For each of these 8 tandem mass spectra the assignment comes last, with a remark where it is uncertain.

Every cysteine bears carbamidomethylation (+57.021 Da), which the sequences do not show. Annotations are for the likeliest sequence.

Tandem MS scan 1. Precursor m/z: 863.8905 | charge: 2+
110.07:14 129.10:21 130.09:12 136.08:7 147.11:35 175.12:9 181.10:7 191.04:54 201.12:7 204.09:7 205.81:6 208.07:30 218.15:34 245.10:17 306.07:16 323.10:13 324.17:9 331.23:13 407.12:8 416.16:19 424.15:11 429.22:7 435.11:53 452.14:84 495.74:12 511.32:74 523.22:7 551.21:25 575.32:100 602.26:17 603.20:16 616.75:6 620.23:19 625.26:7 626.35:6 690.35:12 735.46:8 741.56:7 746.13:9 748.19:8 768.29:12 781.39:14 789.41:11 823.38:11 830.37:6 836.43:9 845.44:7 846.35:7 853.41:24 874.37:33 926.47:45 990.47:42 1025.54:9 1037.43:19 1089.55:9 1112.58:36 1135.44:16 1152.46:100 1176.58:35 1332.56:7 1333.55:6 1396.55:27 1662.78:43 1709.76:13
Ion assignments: 110.07 [imm(H)] | 129.10 [y1-H2O+] | 130.09 [y1-NH3+] | 136.08 [imm(Y)] | 147.11 [y1+] | 201.12 [y2-NH3+] | 218.15 [y2+] | 245.10 [int PM(ox)] | 306.07 [b3-NH3+] | 323.10 [b3+] | 324.17 [int SVH] | 331.23 [y3+] | 416.16 [int HYD] | 424.15 [a4+] | 429.22 [int PM(ox)IA] | 435.11 [b4-NH3+] | 452.14 [b4+] | 495.74 [y8++] | 511.32 [y5-CH4SO+] | 551.21 [b5+] | 575.32 [y5+] | 616.75 [b11-NH3++] | 620.23 [b6-H2O+] | 625.26 [b11++] | 626.35 [y6-CH4SO+] | 690.35 [y6+] | 789.41 [y7-CH4SO+] | 853.41 [y7+] | 874.37 [b8+] | 926.47 [y8-CH4SO+] | 990.47 [y8+] | 1025.54 [y9-CH4SO+] | 1037.43 [b9+] | 1089.55 [y9+] | 1112.58 [y10-CH4SO+] | 1135.44 [b10-NH3+] | 1152.46 [b10+] | 1176.58 [y10+] | 1396.55 [b12+]
Best hit: QGDEVSVHYDPM(ox)IAK plus a sodium ion in place of a proton (+21.982 Da), site not determined
Confidence in the match: 90%
Precursor neutral mass: 1725.766 Da

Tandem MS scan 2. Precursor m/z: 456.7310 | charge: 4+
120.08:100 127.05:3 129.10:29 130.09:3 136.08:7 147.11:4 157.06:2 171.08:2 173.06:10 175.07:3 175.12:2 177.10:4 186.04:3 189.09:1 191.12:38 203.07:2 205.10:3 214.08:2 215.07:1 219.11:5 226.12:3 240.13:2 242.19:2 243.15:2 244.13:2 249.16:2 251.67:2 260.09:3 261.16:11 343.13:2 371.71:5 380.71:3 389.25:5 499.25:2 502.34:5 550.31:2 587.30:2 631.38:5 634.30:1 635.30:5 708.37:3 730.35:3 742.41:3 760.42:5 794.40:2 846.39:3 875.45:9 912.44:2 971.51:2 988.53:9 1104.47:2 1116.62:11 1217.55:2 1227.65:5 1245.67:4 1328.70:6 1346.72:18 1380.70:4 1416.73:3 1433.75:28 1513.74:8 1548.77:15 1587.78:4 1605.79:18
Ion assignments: 120.08 [imm(F)] | 129.10 [y1-H2O+] | 130.09 [y1-NH3+] | 147.11 [y1+] | 171.08 [int ST-H2O] | 173.06 [int GN(deam)] | 175.07 [int N(deam)S-CO] | 177.10 [int FG-CO] | 189.09 [int ST] | 191.12 [a2+] | 203.07 [int N(deam)S] | 205.10 [int FG] | 219.11 [b2+] | 242.19 [int KL] | 243.15 [y2-H2O+] | 244.13 [y2-NH3+] | 251.67 [y4++] | 260.09 [int GN(deam)S] | 261.16 [y2+] | 371.71 [y6-H2O++] | 380.71 [y6++] | 389.25 [y3+] | 502.34 [y4+] | 550.31 [y9-NH3++] | 631.38 [y5+] | 708.37 [y12-H2O++] | 742.41 [y6-H2O+] | 760.42 [y6+] | 794.40 [y14-H2O++] | 875.45 [y7+] | 971.51 [y8-NH3+] | 988.53 [y8+] | 1116.62 [y9+] | 1227.65 [y10-H2O+] | 1245.67 [y10+] | 1328.70 [y11-H2O+] | 1346.72 [y11+] | 1416.73 [y12-NH3+] | 1433.75 [y12+] | 1548.77 [y13+] | 1587.78 [y14-H2O+] | 1605.79 [y14+]
Best hit: AFGN(deam)STEKLDEELKNK
Confidence in the match: 90%
Modifications: deamidation on N4
Precursor neutral mass: 1822.895 Da
Order not shown by the fragments: A1-F2

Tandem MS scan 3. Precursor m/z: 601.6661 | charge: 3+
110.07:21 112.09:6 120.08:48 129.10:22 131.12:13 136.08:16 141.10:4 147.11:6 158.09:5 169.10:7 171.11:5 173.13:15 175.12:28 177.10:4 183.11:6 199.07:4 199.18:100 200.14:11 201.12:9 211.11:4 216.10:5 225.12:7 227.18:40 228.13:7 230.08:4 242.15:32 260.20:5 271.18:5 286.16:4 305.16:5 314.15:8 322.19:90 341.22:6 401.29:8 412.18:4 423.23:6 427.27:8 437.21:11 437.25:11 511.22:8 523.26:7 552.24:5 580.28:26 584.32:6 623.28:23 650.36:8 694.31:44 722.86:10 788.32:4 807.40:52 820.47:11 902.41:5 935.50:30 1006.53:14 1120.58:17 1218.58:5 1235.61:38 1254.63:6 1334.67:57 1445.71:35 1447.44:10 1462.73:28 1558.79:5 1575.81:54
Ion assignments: 112.09 [imm(R-NH3)] | 120.08 [imm(F)] | 158.09 [y1-NH3+] | 175.12 [y1+] | 199.18 [a2+] | 200.14 [int AK] | 227.18 [b2+] | 228.13 [int VQ] | 230.08 [int DN] | 242.15 [int QI] | 305.16 [y2-NH3+] | 322.19 [y2+] | 341.22 [int IVQ] | 427.27 [int NAKL] | 437.21 [y3+] | 552.24 [y4+] | 623.28 [y5+] | 694.31 [y6+] | 807.40 [y7+] | 935.50 [y8+] | 1006.53 [y9+] | 1120.58 [y10+] | 1218.58 [y11-NH3+] | 1235.61 [y11+] | 1558.79 [y14-NH3+] | 1575.81 [y14+]
Best hit: LIVQIDNAKLAADDFR picked at isotope +1
Confidence in the match: 55%
Lower-ranked matches: LVLQIDNAKLAADDFR picked at isotope +1 [35%]
The fragments do not clearly separate these candidates.
Precursor neutral mass: 1801.976 Da (M+1 peak)

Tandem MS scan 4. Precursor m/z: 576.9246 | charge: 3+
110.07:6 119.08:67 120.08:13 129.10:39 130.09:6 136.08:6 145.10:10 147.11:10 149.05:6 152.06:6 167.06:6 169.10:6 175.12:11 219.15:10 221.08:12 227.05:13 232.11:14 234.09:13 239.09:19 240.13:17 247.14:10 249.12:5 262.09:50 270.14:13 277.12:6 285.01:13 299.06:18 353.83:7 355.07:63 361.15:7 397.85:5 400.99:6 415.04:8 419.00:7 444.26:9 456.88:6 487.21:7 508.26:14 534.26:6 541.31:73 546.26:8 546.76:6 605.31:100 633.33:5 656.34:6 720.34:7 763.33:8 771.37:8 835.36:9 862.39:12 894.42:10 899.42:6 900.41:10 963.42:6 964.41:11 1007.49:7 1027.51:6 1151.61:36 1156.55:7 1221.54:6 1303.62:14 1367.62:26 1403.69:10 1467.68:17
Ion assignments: 120.08 [imm(F)] | 175.12 [y1+] | 234.09 [a2+] | 262.09 [b2+] | 361.15 [b3+] | 444.26 [y4-CH4SO+] | 508.26 [y4+] | 534.26 [int FEKE] | 541.31 [y5-CH4SO+] | 546.76 [y9++] | 605.31 [y5+] | 656.34 [y6-CH4SO+] | 720.34 [y6+] | 835.36 [y7+] | 964.41 [y8+] | 1221.54 [y10+] | 1403.69 [y12-CH4SO+] | 1467.68 [y12+]
Best hit: TCVFEKEN(deam)DPSVM(ox)R
Confidence in the match: 98%
Modifications: deamidation on N8 and oxidation on M13
Precursor neutral mass: 1727.752 Da
Order not shown by the fragments: T1-C2, S11-M13

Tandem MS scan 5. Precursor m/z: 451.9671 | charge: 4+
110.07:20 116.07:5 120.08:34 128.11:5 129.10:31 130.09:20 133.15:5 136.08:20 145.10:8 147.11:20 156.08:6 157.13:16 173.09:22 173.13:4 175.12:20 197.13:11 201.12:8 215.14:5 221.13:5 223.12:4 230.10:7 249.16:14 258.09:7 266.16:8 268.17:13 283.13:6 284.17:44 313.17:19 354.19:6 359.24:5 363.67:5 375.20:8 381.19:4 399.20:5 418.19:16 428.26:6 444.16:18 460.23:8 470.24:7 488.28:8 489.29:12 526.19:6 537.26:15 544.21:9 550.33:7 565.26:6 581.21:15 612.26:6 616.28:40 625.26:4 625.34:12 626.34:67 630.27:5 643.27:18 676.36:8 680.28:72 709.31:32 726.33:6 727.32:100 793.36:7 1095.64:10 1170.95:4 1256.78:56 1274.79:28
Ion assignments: 110.07 [imm(H)] | 120.08 [imm(F)] | 129.10 [y1-H2O+] | 130.09 [y1-NH3+] | 147.11 [y1+] | 266.16 [y2-H2O+] | 283.13 [b4++] | 284.17 [y2+] | 354.19 [b3-CH4SO+] | 381.19 [y3-H2O+] | 399.20 [y3+] | 418.19 [b3+] | 444.16 [int PCAN(deam)] | 470.24 [y4+] | 537.26 [a4+] | 565.26 [b4+] | 581.21 [int PCAN(deam)H] | 616.28 [b5-CH4SO+] | 630.27 [y5+] | 680.28 [b5+] | 727.32 [y6+] | 793.36 [b6+]
Best hit: M(ox)RNFDLTAIPCAN(deam)HK
Confidence in the match: 99%
Modifications: oxidation on M1 and deamidation on N13
Precursor neutral mass: 1803.839 Da
Order not shown by the fragments: M1-N3, T7-I9

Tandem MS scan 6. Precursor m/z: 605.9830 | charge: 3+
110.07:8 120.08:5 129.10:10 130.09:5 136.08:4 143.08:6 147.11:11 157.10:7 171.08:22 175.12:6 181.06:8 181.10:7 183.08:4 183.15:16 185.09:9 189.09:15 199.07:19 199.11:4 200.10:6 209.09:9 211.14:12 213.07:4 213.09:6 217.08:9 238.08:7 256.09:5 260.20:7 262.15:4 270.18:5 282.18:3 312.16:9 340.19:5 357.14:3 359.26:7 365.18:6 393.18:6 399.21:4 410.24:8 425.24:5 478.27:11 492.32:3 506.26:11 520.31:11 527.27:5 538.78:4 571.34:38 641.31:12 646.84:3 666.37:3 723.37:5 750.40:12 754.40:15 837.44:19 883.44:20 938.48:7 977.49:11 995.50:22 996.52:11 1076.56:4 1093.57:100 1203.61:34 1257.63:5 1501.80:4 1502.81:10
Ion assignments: 110.07 [imm(H)] | 157.10 [int PS-CO] | 175.12 [y1+] | 183.15 [int PL-CO] | 185.09 [int PS] | 199.11 [a2+] | 200.10 [int AQ] | 209.09 [b2-H2O+] | 211.14 [int PL] | 262.15 [y2+] | 282.18 [int PLA] | 312.16 [y5-H2O++] | 340.19 [int PLE] | 393.18 [b4-H2O+] | 399.21 [y3+] | 410.24 [int PLAQ] | 506.26 [b5-H2O+] | 527.27 [y4+] | 538.78 [y9-NH3++] | 641.31 [y5+] | 646.84 [y11++] | 723.37 [b7+] | 754.40 [y6+] | 883.44 [y7+] | 996.52 [y8+] | 1076.56 [y9-NH3+] | 1093.57 [y9+] | 1203.61 [y10-H2O+] | 1502.81 [y13+]
Best hit: EPSPLAQPLELNQHSR
Confidence in the match: 99%
Modifications: none
Precursor neutral mass: 1814.927 Da
Order not shown by the fragments: E1-S3, P4-L5, A6-Q7

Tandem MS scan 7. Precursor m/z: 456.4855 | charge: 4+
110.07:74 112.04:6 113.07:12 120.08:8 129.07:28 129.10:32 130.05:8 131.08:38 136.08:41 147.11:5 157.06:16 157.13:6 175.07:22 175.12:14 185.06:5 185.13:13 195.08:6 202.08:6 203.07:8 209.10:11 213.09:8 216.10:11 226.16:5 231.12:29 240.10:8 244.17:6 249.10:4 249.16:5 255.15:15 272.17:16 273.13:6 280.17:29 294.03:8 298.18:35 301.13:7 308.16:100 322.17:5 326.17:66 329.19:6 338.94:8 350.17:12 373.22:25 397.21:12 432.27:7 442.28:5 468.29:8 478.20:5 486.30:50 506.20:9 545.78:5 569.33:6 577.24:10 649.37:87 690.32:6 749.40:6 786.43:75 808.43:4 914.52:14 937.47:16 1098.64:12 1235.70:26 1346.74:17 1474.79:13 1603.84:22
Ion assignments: 110.07 [imm(H)] | 136.08 [imm(Y)] | 157.13 [int AL-CO] | 175.07 [a2+] | 175.12 [y1+] | 185.06 [b2-H2O+] | 185.13 [int AL] | 203.07 [b2+] | 209.10 [int HA] | 216.10 [int SQ] | 255.15 [y2-NH3+] | 272.17 [y2+] | 273.13 [int HY-CO] | 301.13 [int HY] | 373.22 [y3+] | 468.29 [y4-H2O+] | 486.30 [y4+] | 649.37 [y5+] | 786.43 [y6+] | 914.52 [y7+] | 1098.64 [y9+] | 1235.70 [y10+] | 1346.74 [y11-NH3+] | 1474.79 [y12-H2O+] | 1603.84 [y13-NH3+]
Best hit: N(deam)SQEQHALKHYLTPR
Confidence in the match: 65%
Lower-ranked matches: NSQ(deam)EQHALKHYLTPR [15%]; NSQEQ(deam)HALKHYLTPR [5%]
Precursor neutral mass: 1821.913 Da

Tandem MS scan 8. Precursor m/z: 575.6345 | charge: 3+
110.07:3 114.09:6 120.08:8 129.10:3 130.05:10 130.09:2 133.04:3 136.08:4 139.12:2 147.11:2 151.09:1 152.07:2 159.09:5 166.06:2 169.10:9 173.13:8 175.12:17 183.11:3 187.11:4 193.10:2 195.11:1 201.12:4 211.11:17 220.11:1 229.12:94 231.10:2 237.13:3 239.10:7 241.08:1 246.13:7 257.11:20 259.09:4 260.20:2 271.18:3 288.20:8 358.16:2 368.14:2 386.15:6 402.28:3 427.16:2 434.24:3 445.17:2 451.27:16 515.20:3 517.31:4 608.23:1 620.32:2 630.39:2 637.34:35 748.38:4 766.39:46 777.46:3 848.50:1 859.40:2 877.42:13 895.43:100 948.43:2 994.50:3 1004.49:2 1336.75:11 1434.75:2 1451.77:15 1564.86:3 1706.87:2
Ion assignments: 120.08 [imm(F)] | 133.04 [a1+] | 175.12 [y1+] | 246.13 [a2+] | 402.28 [y3+] | 451.27 [y8-H2O++] | 517.31 [y4+] | 630.39 [y5+] | 777.46 [y6+] | 848.50 [y7+] | 948.43 [b8+] | 1336.75 [y11+] | 1434.75 [y12-NH3+] | 1451.77 [y12+] | 1564.86 [y13+]
Best hit: CLN(deam)NRFAAFIDKVR
Confidence in the match: 80%
Lower-ranked matches: CLNN(deam)RFAAFIDKVR [15%]
The site of the modification is ambiguous.
Precursor neutral mass: 1723.882 Da

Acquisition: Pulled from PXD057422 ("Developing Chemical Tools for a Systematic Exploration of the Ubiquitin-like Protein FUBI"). Derived from Homo sapiens. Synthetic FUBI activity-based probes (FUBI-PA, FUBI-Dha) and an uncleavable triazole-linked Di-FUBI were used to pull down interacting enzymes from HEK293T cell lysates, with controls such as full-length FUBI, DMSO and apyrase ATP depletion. The digest was prepared with trypsin. Source instrument: Orbitrap Exploris 480. Charge deconvolution was applied to those fragments whose charge was readable.